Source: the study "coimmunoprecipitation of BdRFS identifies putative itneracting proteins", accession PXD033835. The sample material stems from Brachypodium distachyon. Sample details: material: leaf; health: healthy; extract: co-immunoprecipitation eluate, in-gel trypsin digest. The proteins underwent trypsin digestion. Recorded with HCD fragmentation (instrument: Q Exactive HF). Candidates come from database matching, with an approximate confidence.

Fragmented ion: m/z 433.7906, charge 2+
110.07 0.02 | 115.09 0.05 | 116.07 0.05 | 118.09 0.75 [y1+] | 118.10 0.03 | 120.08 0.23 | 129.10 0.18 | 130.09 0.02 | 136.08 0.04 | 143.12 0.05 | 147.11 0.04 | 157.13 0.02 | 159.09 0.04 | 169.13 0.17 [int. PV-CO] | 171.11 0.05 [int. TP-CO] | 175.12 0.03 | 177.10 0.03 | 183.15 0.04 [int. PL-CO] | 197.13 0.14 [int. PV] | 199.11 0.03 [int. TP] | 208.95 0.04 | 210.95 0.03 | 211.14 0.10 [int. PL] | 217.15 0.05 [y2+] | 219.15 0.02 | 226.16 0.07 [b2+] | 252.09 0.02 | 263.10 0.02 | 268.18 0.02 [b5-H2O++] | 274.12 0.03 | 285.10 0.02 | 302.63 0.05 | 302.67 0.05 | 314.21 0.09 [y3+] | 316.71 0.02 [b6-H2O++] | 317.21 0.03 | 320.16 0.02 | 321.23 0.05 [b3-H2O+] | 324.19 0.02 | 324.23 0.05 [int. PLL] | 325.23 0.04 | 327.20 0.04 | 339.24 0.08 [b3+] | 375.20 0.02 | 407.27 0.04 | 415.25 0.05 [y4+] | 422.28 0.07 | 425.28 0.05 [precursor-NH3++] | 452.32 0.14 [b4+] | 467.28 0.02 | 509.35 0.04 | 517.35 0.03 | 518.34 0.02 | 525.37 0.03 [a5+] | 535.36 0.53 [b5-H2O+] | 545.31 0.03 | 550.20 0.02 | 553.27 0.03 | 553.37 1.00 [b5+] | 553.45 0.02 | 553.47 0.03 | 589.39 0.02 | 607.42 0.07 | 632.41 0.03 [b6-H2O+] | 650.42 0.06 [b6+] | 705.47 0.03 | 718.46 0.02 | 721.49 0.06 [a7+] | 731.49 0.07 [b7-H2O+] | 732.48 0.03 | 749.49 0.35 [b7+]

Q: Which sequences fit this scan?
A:
- KPLLTPVV	99%

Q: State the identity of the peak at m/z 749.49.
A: m/z 749.49 is b7+: the first 7 residues (KPLLTPV), charge 1+.

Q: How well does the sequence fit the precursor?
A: Theoretical m/z 433.7891; mass error +3.4 ppm.

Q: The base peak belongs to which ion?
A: For m/z 553.37, the assignment is b5+: the first 5 residues (KPLLT), charge 1+.